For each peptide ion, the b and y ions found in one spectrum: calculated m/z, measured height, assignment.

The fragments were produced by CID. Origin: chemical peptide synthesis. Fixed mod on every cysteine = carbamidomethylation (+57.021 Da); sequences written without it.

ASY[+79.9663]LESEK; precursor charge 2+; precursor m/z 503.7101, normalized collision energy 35
147.1128 ... 2 (y1)
159.0764 ... 11 (b2)
276.1554 ... 3 (y2)
303.1607 ... 1 (y5(2+))
363.1874 ... 39 (y3)
402.1061 ... 26 (b3)
424.6755 ... 3 (y6(2+))
468.1915 ... 81 (y7(2+))
492.2300 ... 29 (y4)
515.1901 ... 8 (b4)
605.3141 ... 51 (y5)
644.2327 ... 13 (b5)
731.2648 ... 2 (b6)
848.3438 ... 100 (y6)
860.3074 ... 5 (b7)
935.3758 ... 15 (y7)

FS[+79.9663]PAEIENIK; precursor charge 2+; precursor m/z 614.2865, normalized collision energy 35
260.1969 ... 5 (y2)
315.0740 ... 45 (b2)
373.2082 ... 1 (y6(2+))
374.2398 ... 14 (y3)
408.7267 ... 2 (y7(2+))
412.1268 ... 3 (b3)
457.2531 ... 60 (y8(2+))
483.1639 ... 11 (b4)
503.2824 ... 38 (y4)
540.7523 ... 4 (y9(2+))
616.3665 ... 1 (y5)
725.2906 ... 6 (b6)
745.4091 ... 26 (y6)
816.4462 ... 17 (y7)
854.3332 ... 3 (b7)
913.4989 ... 100 (y8)
968.3761 ... 3 (b8)
1080.4973 ... 4 (y9)
1081.4602 ... 6 (b9)

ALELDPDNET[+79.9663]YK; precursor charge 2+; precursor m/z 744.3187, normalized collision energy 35
310.1761 ... 2 (y2)
314.1711 ... 16 (b3)
425.1549 ... 2 (y6(2+))
427.2551 ... 13 (b4)
473.6813 ... 8 (y7(2+))
491.1902 ... 6 (y3)
531.1948 ... 3 (y8(2+))
542.2820 ... 41 (b5)
587.7368 ... 2 (y9(2+))
620.2327 ... 2 (y4)
652.2581 ... 20 (y10(2+))
708.8002 ... 2 (y11(2+))
734.2756 ... 9 (y5)
754.3618 ... 1 (b7)
849.3026 ... 5 (y6)
868.4047 ... 2 (b8)
946.3553 ... 100 (y7)
997.4473 ... 4 (b9)
1061.3823 ... 44 (y8)
1174.4664 ... 21 (y9)
1303.5089 ... 5 (y10)
1341.5247 ... 2 (b11)

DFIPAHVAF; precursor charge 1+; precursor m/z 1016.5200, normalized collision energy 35
336.1918 ... 3 (y3)
473.2507 ... 6 (y4)
544.2878 ... 1 (y5)
641.3406 ... 60 (y6)
681.3355 ... 24 (b6)
754.4246 ... 6 (y7)
780.4039 ... 100 (b7)
851.4410 ... 51 (b8)
901.4930 ... 12 (y8)

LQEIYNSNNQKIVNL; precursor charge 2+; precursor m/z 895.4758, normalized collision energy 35
345.2133 ... 10 (y3)
371.1925 ... 19 (b3)
458.2973 ... 6 (y4)
471.7720 ... 11 (y8(2+))
484.2766 ... 16 (b4)
572.3094 ... 3 (y10(2+))
586.3923 ... 18 (y5)
647.3399 ... 14 (b5)
653.8411 ... 3 (y11(2+))
666.8307 ... 8 (b11(2+))
710.3832 ... 2 (y12(2+))
714.4509 ... 22 (y6)
723.3728 ... 64 (b12(2+))
761.3828 ... 15 (b6)
772.9070 ... 100 (b13(2+))
774.9045 ... 12 (y13(2+))
828.4938 ... 15 (y7)
829.9285 ... 99 (b14(2+))
838.9338 ... 42 (y14(2+))
848.4149 ... 9 (b7)
942.5367 ... 11 (y8)
962.4578 ... 14 (b8)
1029.5687 ... 26 (y9)
1076.5007 ... 10 (b9)
1143.6117 ... 30 (y10)
1204.5593 ... 26 (b10)
1306.6750 ... 35 (y11)
1332.6543 ... 25 (b11)
1419.7590 ... 11 (y12)
1445.7383 ... 49 (b12)
1544.8068 ... 53 (b13)
1548.8016 ... 11 (y13)

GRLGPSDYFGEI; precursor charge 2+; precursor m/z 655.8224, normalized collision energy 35
318.1660 ... 4 (y3)
327.2139 ... 1 (b3)
384.2354 ... 2 (b4)
465.2344 ... 6 (y4)
497.2431 ... 4 (b9(2+))
525.7538 ... 4 (b10(2+))
568.3202 ... 3 (b6)
590.2751 ... 100 (b11(2+))
627.3117 ... 2 (y11(2+))
628.2977 ... 6 (y5)
683.3471 ... 6 (b7)
846.4105 ... 13 (b8)
927.4094 ... 2 (y8)
984.4309 ... 1 (y9)
993.4789 ... 22 (b9)
1050.5004 ... 7 (b10)
1097.5150 ... 2 (y10)
1179.5430 ... 7 (b11)

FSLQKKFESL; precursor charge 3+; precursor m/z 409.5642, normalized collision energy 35
132.1019 ... 7 (y1)
219.1339 ... 4 (y2)
235.1077 ... 12 (b2)
312.1736 ... 1 (y5(2+))
348.1765 ... 2 (y3)
366.7238 ... 5 (b6(2+))
376.2211 ... 3 (y6(2+))
440.2580 ... 5 (b7(2+))
476.2504 ... 4 (b4)
495.2449 ... 2 (y4)
496.7924 ... 93 (y8(2+))
504.7793 ... 13 (b8(2+))
540.3084 ... 100 (y9(2+))
548.2953 ... 62 (b9(2+))
623.3399 ... 2 (y5)
751.4349 ... 1 (y6)

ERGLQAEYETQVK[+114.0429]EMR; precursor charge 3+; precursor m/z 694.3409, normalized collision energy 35
228.6319 ... 4 (b4(2+))
286.1510 ... 18 (b2)
292.6612 ... 6 (b5(2+))
306.1594 ... 17 (y2)
328.1797 ... 2 (b6(2+))
339.1736 ... 7 (y4(2+))
343.1725 ... 3 (b3)
388.7078 ... 6 (y5(2+))
392.7010 ... 3 (b7(2+))
435.2020 ... 21 (y3)
452.7371 ... 3 (y6(2+))
456.2565 ... 7 (b4)
474.2327 ... 6 (b8(2+))
503.2609 ... 19 (y7(2+))
538.7540 ... 29 (b9(2+))
567.7822 ... 9 (y8(2+))
584.3151 ... 10 (b5)
589.2778 ... 23 (b10(2+))
649.3139 ... 26 (y9(2+))
653.3071 ... 16 (b11(2+))
655.3522 ... 23 (b6)
677.3399 ... 100 (y4)
702.8413 ... 8 (b12(2+))
713.8352 ... 6 (y10(2+))
749.3538 ... 3 (y11(2+))
776.4083 ... 26 (y5)
784.3948 ... 25 (b7)
813.3831 ... 7 (y12(2+))
823.9103 ... 14 (b13(2+))
869.9250 ... 4 (y13(2+))
888.4316 ... 17 (b14(2+))
898.4358 ... 9 (y14(2+))
904.4669 ... 18 (y6)
947.4581 ... 16 (b8)
953.9518 ... 15 (b15(2+))
976.4863 ... 10 (y15(2+))
1005.5146 ... 12 (y7)
1076.5007 ... 15 (b9)
1134.5571 ... 5 (y8)
1177.5483 ... 4 (b10)
1297.6205 ... 1 (y9)
1305.6069 ... 3 (b11)
1404.6754 ... 7 (b12)